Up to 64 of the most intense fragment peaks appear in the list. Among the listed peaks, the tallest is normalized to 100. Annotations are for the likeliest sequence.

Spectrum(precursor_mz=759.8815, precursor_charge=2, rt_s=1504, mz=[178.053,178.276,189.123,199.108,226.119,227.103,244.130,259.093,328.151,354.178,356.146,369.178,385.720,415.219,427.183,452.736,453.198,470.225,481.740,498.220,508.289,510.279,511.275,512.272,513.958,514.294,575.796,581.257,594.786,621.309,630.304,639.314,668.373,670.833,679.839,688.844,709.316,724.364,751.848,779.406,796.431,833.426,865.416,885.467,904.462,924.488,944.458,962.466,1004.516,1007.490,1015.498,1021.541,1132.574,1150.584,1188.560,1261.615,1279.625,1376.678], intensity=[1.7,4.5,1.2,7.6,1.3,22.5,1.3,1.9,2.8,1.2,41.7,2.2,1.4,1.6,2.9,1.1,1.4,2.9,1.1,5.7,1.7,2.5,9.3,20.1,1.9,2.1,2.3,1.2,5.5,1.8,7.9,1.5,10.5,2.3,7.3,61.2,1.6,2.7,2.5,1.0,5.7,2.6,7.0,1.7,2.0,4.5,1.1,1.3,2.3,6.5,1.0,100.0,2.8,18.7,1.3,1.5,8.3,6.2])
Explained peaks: 189.123 (y2), 415.219 (y4), 512.272 (y5), 668.373 (y6), 796.431 (y7), 924.488 (y8), 1021.541 (y9), 511.275 (y9^2+), 1150.584 (y10), 575.796 (y10^2+), 1279.625 (y11), 1376.678 (y12), 688.844 (y12^2+), 724.364 (y13^2+), 369.178 (b4), 498.220 (b5), 1007.490 (b9), 779.406 (y7-NH3), 1004.516 (y9-NH3), 1132.574 (y10-H2O), 1261.615 (y11-H2O), 679.839 (y12-H2O^2+), 470.225 (a5), 199.108 (int(PE-CO)), 226.119 (int(PQ)), 227.103 (int(PE)), 259.093 (int(EE)), 354.178 (int(PQQ)), 356.146 (int(PEE)), 427.183 (int(APEE)), 453.198 (int(PEEP)), 510.279 (int(PQQR)), 581.257 (int(PEEPQ)), 709.316 (int(PEEPQQ))
Top candidate: AAPEEPQQRPPEAV (prob. 99%)
Monoisotopic mass: 1517.7474 Da
Precursor error: +0.7 ppm
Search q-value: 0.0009
Source protein: E3 ubiquitin-protein ligase ZFP91 (ZFP91, Q96JP5)
Precursor neutral mass: 1517.748 Da
Order not fixed by the main ion series: P11-E12, A13-V14

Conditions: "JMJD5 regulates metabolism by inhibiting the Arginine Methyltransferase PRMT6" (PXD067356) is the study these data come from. The study's record names Homo sapiens and Mus musculus. Experimental condition: genotype: JMJD5 wild type. The protein sample was treated with trypsin for digestion. Fragment spectra were generated by HCD and measured on Orbitrap Fusion Lumos.